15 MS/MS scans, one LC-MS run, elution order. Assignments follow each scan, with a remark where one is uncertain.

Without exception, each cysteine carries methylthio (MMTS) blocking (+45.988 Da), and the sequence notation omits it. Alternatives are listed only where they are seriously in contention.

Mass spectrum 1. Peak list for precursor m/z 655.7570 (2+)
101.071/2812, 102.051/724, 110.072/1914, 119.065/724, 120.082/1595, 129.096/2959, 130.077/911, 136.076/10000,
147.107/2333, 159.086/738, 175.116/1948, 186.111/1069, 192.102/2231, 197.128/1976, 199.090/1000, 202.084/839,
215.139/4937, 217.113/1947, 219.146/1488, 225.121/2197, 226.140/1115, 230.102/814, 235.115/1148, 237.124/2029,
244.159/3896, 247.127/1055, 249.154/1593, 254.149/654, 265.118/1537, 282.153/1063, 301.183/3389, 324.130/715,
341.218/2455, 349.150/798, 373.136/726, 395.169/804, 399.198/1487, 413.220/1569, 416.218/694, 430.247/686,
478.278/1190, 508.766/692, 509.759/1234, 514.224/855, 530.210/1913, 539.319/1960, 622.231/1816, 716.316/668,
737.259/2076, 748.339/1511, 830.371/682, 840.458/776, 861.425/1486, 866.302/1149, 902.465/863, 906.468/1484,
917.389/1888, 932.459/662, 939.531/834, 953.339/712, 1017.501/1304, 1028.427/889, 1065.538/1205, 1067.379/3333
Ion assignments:
215.139 → a2
225.121 → b2-H2O
301.183 → y3
416.218 → y4
622.231 → y6
737.259 → y7
866.302 → y8
953.339 → y9
1067.379 → y11
Proposed sequence: ELGGSEDGCDGPK as its M+1 isotope, 0.99
Mods: only the fixed ones | Formula: C50H80N14O23S2 | Calculated mass: 1308.4962 Da | Bond coverage: 7 of 12 | Protein match: A-kinase anchoring protein 8 (AKAP8, A0A8V0XM32) | Position in protein: 648-660 | Residues whose order the peaks leave open: E1-L2, G8-C9, G11-K13

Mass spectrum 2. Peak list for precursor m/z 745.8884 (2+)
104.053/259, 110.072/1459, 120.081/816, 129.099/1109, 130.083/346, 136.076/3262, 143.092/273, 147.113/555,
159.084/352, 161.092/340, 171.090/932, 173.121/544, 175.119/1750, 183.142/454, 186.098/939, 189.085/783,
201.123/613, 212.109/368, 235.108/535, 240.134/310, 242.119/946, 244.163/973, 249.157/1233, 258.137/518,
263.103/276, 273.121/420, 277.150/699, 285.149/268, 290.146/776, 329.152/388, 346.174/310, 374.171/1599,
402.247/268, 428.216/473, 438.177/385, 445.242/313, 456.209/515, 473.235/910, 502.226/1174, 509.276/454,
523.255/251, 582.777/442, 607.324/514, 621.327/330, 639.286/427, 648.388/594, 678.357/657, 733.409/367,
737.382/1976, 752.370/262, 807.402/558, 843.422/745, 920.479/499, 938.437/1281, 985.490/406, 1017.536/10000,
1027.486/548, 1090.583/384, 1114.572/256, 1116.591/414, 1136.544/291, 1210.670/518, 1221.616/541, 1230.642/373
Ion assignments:
120.081 → immonium F
161.092 → a2
175.119 → y1
189.085 → b2
273.121 → internal SAN
346.174 → a4
374.171 → b4
402.247 → y3
445.242 → a5
456.209 → b5-NH3
473.235 → b5
509.276 → y8^2
607.324 → y10-NH3^2
678.357 → y5
807.402 → y6
920.479 → y7
1017.536 → y8
1116.591 → y9
1230.642 → y10
Proposed sequence: TSANVPLEFEQVR as its M+1 isotope, 0.99
Mods: none | Formula: C65H104N18O22 | Calculated mass: 1488.7573 Da | Bond coverage: 9 of 12 | Protein match: Nucleolar complex protein 4 homolog (NOC4L, Q5ZJC7) | Position in protein: 479-491 | Residues whose order the peaks leave open: T1-S2, F9-E10, Q11-V12

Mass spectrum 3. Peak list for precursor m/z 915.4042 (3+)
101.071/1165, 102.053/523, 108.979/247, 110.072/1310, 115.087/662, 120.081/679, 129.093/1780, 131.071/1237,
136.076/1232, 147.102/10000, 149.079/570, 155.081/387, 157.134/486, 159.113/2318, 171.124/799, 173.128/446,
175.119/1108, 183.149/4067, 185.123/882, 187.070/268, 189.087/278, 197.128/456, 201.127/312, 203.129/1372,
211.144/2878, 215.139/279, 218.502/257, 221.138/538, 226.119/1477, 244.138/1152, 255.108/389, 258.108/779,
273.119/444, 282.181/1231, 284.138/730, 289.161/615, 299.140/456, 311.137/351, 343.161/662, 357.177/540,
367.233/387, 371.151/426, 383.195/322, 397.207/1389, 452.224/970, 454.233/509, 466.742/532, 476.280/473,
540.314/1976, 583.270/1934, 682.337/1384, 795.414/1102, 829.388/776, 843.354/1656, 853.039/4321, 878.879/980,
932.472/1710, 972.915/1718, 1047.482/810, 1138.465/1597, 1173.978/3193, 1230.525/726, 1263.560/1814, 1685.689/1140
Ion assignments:
110.072 → immonium H
136.076 → immonium Y
159.113 → a2
175.119 → y1
282.181 → internal PLA
289.161 → y2
397.207 → internal PLAD
452.224 → y3
466.742 → y7^2
583.270 → y4
682.337 → y5
795.414 → y6
843.354 → y14^2
853.039 → y23^3
878.879 → y15^2
932.472 → y7
972.915 → y17^2
1138.465 → y20^2
1173.978 → y21^2
1230.525 → y22^2
1263.560 → y10
1685.689 → y14
Proposed sequence: SVPLADDTSTATCTASEDHLVMYNR as its M+1 isotope, 0.99
Mods: only the fixed ones | Formula: C112H179N31O43S3 | Calculated mass: 2742.1935 Da | Bond coverage: 15 of 24 | Residues whose order the peaks leave open: S1-V2, D6-T8, S9-T10, T12-A15, S16-D18

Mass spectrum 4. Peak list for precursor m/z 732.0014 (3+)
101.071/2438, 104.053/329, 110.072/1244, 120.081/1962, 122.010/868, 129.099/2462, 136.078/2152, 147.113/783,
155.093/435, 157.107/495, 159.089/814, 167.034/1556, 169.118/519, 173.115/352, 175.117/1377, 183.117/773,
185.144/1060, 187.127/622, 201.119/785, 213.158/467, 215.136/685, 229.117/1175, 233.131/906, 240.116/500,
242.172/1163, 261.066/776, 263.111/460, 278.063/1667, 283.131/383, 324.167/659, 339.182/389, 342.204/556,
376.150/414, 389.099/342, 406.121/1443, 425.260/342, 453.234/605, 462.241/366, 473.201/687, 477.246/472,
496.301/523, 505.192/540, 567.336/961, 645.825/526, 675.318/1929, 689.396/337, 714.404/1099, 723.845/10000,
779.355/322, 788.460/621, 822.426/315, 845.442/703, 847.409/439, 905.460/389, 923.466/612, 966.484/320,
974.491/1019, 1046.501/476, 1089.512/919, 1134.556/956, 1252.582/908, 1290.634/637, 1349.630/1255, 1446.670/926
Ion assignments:
101.071 → immonium Q
104.053 → immonium M
110.072 → immonium H
120.081 → immonium F
122.010 → a1
136.078 → immonium Y
157.107 → y1-H2O
175.117 → y1
213.158 → internal VL
278.063 → b2
342.204 → internal VLE
376.150 → internal PYD
389.099 → b3-NH3
406.121 → b3
425.260 → y3
473.201 → internal PPYD
496.301 → y4
505.192 → b4
567.336 → y5
675.318 → y11^2
714.404 → y6
723.845 → y12^2
779.355 → y13-H2O^2
845.442 → y7
974.491 → y8
1089.512 → y9
1252.582 → y10
1349.630 → y11
1446.670 → y12
Proposed sequence: CQQVLEPPYDEMFAAHLR as its M+1 isotope, 0.99
Mods: only the fixed ones | Formula: C96H145N25O28S3 | Calculated mass: 2191.9853 Da | Bond coverage: 14 of 17 | Residues whose order the peaks leave open: C1-Q2, L5-E6, H16-L17

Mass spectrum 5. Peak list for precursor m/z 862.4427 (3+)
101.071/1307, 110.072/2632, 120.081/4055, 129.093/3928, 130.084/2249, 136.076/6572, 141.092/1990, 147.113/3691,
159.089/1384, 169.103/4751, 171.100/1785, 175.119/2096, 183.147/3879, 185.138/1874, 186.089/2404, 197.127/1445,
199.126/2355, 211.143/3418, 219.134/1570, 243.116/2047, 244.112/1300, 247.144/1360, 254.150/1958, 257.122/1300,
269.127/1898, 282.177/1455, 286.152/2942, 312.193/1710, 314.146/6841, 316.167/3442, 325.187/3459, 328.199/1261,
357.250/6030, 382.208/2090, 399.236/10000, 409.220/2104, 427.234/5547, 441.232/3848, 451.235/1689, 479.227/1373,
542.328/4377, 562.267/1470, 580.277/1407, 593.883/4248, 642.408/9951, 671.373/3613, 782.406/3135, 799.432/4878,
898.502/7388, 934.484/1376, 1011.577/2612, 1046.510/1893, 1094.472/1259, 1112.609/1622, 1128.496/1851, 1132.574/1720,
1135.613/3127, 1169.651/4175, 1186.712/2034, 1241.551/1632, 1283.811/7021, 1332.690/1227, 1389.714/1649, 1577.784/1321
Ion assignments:
101.071 → a2
120.081 → immonium F
130.084 → y1-NH3
136.076 → immonium Y
147.113 → y1
183.147 → internal IP-CO
186.089 → b3
211.143 → internal IP
257.122 → b4
286.152 → a5
314.146 → b5
316.167 → internal PAF
357.250 → y3
399.236 → a6
409.220 → b6-H2O
427.234 → b6
441.232 → y9-NH3^2
479.227 → internal PAFY
542.328 → y6
580.277 → internal PAFYT
671.373 → y7
782.406 → y8-NH3
799.432 → y8
898.502 → y9
1011.577 → y10
1112.609 → y11
1169.651 → y12
1332.690 → y13
1389.714 → y14
Proposed sequence: AGGAGIPAFYTSTGYGTLVQEGGAPIK as its M+2 isotope, 0.99
Mods: none | Formula: C117H179N29O37 | Calculated mass: 2582.3017 Da | Bond coverage: 15 of 26 | Residues whose order the peaks leave open: A1-G3, P7-T13, G22-A24, P25-I26

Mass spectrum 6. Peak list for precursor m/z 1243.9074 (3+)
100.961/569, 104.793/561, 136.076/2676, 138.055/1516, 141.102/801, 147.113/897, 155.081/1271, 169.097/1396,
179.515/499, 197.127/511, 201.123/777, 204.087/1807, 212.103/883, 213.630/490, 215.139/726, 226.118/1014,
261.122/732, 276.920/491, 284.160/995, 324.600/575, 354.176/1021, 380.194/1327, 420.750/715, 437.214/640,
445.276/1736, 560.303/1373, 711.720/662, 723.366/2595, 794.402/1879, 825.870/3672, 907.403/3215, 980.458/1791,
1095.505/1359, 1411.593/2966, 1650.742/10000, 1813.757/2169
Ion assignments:
136.076 → immonium Y
141.102 → internal PA-CO
147.113 → y1
155.081 → internal GP
169.097 → internal PA
197.127 → b2-H2O
201.123 → internal SL
212.103 → internal GPG
215.139 → b2
226.118 → internal PGA
261.122 → internal YP
284.160 → b3-H2O
354.176 → internal PAAGG
445.276 → y4
560.303 → y5
723.366 → y6
794.402 → y7
825.870 → y16^2
907.403 → y17^2
1095.505 → y9
1650.742 → y16
Proposed sequence: LTSLYNTNYEYGPGAATVYPAAGGSDDWAYDQGIK as its M+1 isotope, 0.85
Mods: none | Formula: C168H238N40O57 | Calculated mass: 3727.6955 Da | Bond coverage: 9 of 34 | Protein match: Carboxypeptidase B (CPB1, E1BW20) | Position in protein: 338-372 | Residues whose order the peaks leave open: L1-T2, S3-V18, P20-D26, D27-W28, Q32-I34

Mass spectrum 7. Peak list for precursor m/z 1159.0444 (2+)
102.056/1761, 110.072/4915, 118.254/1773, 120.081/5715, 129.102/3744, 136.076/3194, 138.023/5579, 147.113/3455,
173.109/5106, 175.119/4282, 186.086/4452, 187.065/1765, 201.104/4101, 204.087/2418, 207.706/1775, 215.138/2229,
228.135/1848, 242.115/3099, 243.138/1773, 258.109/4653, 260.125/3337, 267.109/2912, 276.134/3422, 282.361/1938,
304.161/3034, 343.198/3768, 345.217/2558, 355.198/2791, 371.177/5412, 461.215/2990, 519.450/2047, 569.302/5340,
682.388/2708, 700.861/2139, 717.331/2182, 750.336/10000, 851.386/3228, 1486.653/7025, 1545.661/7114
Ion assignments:
102.056 → immonium E
120.081 → immonium F
136.076 → immonium Y
175.119 → y1
242.115 → b3-H2O
260.125 → b3
304.161 → y2
355.198 → b4-H2O
750.336 → y6
851.386 → y7
1545.661 → y13
Proposed sequence: TASIVADLSETTFETPYGEER as its M+1 isotope, 0.90
Mods: none | Formula: C100H154N24O39 | Calculated mass: 2315.0805 Da | Bond coverage: 6 of 20 | Protein match: Aladin WD repeat nucleoporin (AAAS, A0A8V1A1E1) | Position in protein: 420-440 | Residues whose order the peaks leave open: T1-S3, I4-L8, S9-E14, P16-E19

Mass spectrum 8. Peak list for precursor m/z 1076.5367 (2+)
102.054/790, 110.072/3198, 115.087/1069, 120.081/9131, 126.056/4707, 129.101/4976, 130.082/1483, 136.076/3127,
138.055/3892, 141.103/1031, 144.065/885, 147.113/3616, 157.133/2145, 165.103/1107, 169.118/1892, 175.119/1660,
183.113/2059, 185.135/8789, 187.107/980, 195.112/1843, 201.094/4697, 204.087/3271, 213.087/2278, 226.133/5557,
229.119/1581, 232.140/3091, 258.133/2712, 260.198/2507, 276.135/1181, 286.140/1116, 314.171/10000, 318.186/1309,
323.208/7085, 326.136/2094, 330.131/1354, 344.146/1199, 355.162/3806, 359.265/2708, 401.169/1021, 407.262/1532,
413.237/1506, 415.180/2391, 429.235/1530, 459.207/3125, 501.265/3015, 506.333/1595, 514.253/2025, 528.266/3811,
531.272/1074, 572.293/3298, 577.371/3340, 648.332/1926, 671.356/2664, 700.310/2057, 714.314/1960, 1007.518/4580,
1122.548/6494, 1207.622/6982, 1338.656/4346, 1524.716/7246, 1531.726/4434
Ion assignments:
102.054 → immonium E
120.081 → immonium F
129.101 → y1-H2O
147.113 → y1
157.133 → a2
260.198 → y2
286.140 → internal VDA
314.171 → b3
326.136 → internal EVD-H2O
330.131 → internal DVD
344.146 → internal EVD
359.265 → y3
401.169 → internal DVDA
413.237 → b4
415.180 → internal AEVD
506.333 → y4
528.266 → b5
577.371 → y5
1007.518 → y9
1207.622 → y11
1338.656 → y12
1524.716 → y14
Proposed sequence: IAEVDVDAMSLNSNDAFVLK as its M+1 isotope, 0.99
Mods: none | Formula: C93H151N23O33S | Calculated mass: 2150.0565 Da | Bond coverage: 12 of 19 | Protein match: Scinderin (SCIN, Q5ZIV9) | Position in protein: 525-544 | Residues whose order the peaks leave open: I1-E3, D7-A8, S10-L11, N12-D15

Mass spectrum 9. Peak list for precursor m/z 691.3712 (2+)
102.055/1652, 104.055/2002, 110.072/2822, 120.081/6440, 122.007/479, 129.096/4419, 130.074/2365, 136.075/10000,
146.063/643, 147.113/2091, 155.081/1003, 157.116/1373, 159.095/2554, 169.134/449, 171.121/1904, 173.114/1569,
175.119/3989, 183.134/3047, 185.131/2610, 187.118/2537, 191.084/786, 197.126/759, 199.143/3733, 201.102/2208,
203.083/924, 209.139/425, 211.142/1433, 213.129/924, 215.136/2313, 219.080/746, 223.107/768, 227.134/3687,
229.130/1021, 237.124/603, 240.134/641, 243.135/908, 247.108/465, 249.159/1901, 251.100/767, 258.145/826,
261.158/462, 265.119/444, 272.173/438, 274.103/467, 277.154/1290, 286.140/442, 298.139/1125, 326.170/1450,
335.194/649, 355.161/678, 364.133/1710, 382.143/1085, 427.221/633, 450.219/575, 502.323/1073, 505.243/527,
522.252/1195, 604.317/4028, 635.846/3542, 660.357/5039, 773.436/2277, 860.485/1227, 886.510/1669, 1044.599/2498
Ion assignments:
104.055 → immonium M
136.075 → immonium Y
147.113 → y1
191.084 → a2
219.080 → b2
326.170 → internal PLD
335.194 → y3
364.133 → b3-H2O
382.143 → b3
427.221 → internal PLDT
450.219 → y4
660.357 → y6
773.436 → y7
Proposed sequence: MSYLLLPLDTSK as its M+1 isotope, 0.90
Mods: none | Formula: C63H105N13O19S | Calculated mass: 1379.7370 Da | Bond coverage: 7 of 11 | Protein match: SET binding factor 1 (SBF1, A0A1D5PEM8) | Position in protein: 752-763 | Residues whose order the peaks leave open: M1-S2, P7-L8, T10-S11

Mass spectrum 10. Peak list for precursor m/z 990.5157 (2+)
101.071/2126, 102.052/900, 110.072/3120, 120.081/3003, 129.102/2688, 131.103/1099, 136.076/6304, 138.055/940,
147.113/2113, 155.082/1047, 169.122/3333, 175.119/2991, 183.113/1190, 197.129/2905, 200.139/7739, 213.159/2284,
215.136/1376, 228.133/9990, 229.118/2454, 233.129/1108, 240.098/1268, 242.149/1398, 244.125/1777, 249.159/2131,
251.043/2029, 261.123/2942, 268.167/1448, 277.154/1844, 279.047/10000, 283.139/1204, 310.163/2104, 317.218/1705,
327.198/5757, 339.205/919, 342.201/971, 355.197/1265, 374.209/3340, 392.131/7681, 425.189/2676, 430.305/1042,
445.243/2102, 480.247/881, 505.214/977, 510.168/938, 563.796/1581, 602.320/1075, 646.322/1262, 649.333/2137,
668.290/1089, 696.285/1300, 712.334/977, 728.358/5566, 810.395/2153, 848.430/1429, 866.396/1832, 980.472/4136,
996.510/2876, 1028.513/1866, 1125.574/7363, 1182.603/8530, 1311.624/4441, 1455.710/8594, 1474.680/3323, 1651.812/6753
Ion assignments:
120.081 → immonium F
129.102 → y1-H2O
136.076 → immonium Y
147.113 → y1
200.139 → a2
228.133 → b2
268.167 → internal VPA
283.139 → internal PAN
327.198 → b3
646.322 → internal PANSYL
728.358 → y14^2
810.395 → y8
1455.710 → y14
1651.812 → y16
Proposed sequence: NLVPVPANSYLGFSLDSGK as its M+2 isotope, 0.45

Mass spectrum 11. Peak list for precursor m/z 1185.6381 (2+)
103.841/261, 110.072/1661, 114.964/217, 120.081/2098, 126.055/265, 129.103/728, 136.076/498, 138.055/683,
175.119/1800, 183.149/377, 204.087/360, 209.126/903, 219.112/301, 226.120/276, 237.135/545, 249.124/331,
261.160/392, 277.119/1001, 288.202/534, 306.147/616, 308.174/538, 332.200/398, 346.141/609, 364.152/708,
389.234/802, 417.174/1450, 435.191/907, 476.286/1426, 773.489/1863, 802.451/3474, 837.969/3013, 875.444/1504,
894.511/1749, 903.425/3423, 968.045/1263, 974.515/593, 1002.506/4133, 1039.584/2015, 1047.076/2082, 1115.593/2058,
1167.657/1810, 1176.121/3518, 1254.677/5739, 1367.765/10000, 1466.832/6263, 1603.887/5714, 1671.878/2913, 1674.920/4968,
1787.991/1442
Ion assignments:
110.072 → immonium H
120.081 → immonium F
175.119 → y1
219.112 → internal AF
237.135 → internal HV
249.124 → a2
261.160 → internal FL
277.119 → b2
288.202 → y2
306.147 → internal SAF
308.174 → internal AHV
346.141 → b3-H2O
364.152 → b3
417.174 → b4-H2O
435.191 → b4
476.286 → y4
773.489 → y7
802.451 → y14^2
837.969 → y15^2
875.444 → a8
894.511 → y16^2
903.425 → b8
968.045 → y17^2
974.515 → a9
1002.506 → b9
1039.584 → y9
1047.076 → y19^2
1115.593 → b10
1167.657 → y10
1176.121 → prec-H2O^2
1254.677 → y11
1367.765 → y12
1466.832 → y13
1603.887 → y14
1674.920 → y15
1787.991 → y16
Proposed sequence: FESAFLAHVLSQHEALLSTIR as its M+1 isotope, 0.99
Mods: none | Formula: C108H169N29O31 | Calculated mass: 2368.2539 Da | Bond coverage: 15 of 20 | Protein match: ATP synthase subunit alpha (ATP5F1AW, A0A8V0YK12) | Position in protein: 573-593 | Residues whose order the peaks leave open: F1-E2, H13-E14, A15-L17, S18-T19

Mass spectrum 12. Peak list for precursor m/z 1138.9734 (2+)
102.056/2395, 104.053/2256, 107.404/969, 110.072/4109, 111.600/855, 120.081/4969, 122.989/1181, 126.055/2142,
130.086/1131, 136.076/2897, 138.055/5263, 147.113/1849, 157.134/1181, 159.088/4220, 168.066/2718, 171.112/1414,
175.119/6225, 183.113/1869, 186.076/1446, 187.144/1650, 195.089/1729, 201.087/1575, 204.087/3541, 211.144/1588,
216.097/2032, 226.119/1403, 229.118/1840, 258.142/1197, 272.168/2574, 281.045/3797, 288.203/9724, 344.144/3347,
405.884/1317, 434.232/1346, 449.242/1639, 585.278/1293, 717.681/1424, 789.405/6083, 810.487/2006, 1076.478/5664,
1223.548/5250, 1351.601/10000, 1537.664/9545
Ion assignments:
102.056 → immonium E
104.053 → immonium M
120.081 → immonium F
159.088 → immonium W
175.119 → y1
229.118 → internal IN(+0.98)
258.142 → internal GSL
281.045 → b2
288.203 → y2
789.405 → y7
1076.478 → y10
1223.548 → y11
1351.601 → y13
1537.664 → y14
Proposed sequence: MCIN(+0.98)TEWGAFGDDGSLEDIR as its M+1 isotope, 0.75; or MCINTEWGAFGDDGSLEDIR as its M+2 isotope, 0.15
Deamidation and a 13C precursor both add about 1 Da.

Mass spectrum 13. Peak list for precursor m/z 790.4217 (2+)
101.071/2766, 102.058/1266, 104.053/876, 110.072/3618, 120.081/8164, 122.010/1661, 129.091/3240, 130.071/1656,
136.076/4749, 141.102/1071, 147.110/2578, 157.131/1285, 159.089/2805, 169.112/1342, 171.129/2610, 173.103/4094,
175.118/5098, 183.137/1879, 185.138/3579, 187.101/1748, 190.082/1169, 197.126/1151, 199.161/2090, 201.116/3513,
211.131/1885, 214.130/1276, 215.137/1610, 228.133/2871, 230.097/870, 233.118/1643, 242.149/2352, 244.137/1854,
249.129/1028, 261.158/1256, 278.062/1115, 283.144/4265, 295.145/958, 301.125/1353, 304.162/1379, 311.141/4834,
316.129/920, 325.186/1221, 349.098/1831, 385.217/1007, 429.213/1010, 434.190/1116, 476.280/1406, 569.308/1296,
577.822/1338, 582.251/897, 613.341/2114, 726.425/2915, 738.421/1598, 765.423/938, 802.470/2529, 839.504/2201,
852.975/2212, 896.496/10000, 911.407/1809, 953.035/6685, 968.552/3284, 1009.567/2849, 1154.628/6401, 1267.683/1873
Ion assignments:
110.072 → immonium H
120.081 → immonium F
136.076 → immonium Y
159.089 → immonium W
175.118 → y1
283.144 → a2
311.141 → b2
429.213 → internal IWE
476.280 → y4
569.308 → y9-NH3^2
577.822 → y9^2
613.341 → y5
726.425 → y6
839.504 → y7
968.552 → y8
1154.628 → y9
Proposed sequence: FYIWEILHSTIR as its M+2 isotope, 0.90
Mods: none | Formula: C77H112N18O18 | Calculated mass: 1576.8402 Da | Bond coverage: 8 of 11 | Protein match: Nuclear cap-binding protein subunit 1 (NCBP1, Q5ZJZ6) | Position in protein: 637-648 | Residues whose order the peaks leave open: F1-Y2, S9-I11

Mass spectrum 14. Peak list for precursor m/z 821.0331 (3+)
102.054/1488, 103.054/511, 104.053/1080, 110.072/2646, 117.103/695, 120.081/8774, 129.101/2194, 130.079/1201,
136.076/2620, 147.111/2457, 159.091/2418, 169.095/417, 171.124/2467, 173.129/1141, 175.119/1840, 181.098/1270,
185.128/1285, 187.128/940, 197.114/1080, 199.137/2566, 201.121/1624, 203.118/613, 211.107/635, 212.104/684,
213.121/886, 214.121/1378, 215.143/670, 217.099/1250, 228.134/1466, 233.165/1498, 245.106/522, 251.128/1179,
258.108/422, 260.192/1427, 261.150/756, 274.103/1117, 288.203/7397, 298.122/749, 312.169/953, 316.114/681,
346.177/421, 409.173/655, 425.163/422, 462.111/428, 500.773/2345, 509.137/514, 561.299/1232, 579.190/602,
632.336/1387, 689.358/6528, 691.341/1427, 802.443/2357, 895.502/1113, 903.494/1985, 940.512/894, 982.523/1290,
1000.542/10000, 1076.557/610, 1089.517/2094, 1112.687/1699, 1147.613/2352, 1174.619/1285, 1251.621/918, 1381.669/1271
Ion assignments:
102.054 → immonium E
120.081 → immonium F
175.119 → y1
214.121 → b2
274.103 → internal GTD
288.203 → y2
346.177 → internal FPT
500.773 → y10^2
509.137 → internal CTEE
561.299 → y5
579.190 → b5
632.336 → y6
689.358 → y7
802.443 → y8
903.494 → y9
982.523 → y10-H2O
1000.542 → y10
1147.613 → y11
Proposed sequence: VNCDTLCTEEIFPTIGAGTDLR as its M+1 isotope, 0.99
Mods: only the fixed ones | Formula: C102H166N26O36S4 | Calculated mass: 2459.0841 Da | Bond coverage: 11 of 21 | Protein match: NADH-ubiquinone oxidoreductase 75 kDa subunit, mitochondrial (NDUFS1, A0A8V1AA37) | Position in protein: 419-440 | Residues whose order the peaks leave open: V1-N2, C3-T5, L6-I11, G18-D20

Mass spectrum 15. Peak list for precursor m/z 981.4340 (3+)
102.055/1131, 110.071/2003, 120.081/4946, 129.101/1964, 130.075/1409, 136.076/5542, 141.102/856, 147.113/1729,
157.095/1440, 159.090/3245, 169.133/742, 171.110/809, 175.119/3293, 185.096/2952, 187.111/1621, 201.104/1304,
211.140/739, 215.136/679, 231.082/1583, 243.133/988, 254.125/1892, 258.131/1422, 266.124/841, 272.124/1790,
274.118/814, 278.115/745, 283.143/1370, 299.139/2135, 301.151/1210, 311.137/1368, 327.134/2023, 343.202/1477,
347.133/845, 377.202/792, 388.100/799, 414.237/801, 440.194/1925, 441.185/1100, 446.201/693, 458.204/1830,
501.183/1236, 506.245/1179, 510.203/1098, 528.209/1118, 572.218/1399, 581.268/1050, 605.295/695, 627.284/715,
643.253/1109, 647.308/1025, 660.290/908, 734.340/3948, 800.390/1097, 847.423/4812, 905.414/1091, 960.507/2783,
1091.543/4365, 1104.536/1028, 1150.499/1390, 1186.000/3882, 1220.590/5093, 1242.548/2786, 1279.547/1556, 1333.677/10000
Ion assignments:
102.055 → immonium E
129.101 → y1-H2O
147.113 → y1
157.095 → a2
159.090 → immonium W
272.124 → b3
377.202 → y3
440.194 → b4-H2O
458.204 → b4
506.245 → y4
800.390 → b8
1150.499 → y9
1186.000 → y20^2
1242.548 → y21^2
1279.547 → y10
Proposed sequence: SPSWISAALTECIEQEEEEEKETEK as its M+1 isotope, 0.90
Mods: only the fixed ones | Formula: C123H193N29O50S2 | Calculated mass: 2940.2893 Da | Bond coverage: 9 of 24 | Protein match: A-kinase anchoring protein 12 (AKAP12, A0A8V0XQ88) | Position in protein: 1030-1054 | Residues whose order the peaks leave open: S1-S3, S6-A8, L9-Q15, E17-K21, T23-E24

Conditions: The material is from Gallus gallus. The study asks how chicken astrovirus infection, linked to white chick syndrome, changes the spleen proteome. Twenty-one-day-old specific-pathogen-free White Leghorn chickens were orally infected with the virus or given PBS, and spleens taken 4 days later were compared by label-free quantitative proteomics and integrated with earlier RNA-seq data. Experimental condition: strain: specific-pathogen-free White Leghorn; material: spleen; time: 4 days post-infection. Protein cleavage by trypsin. Mass spectrometer: Q Exactive.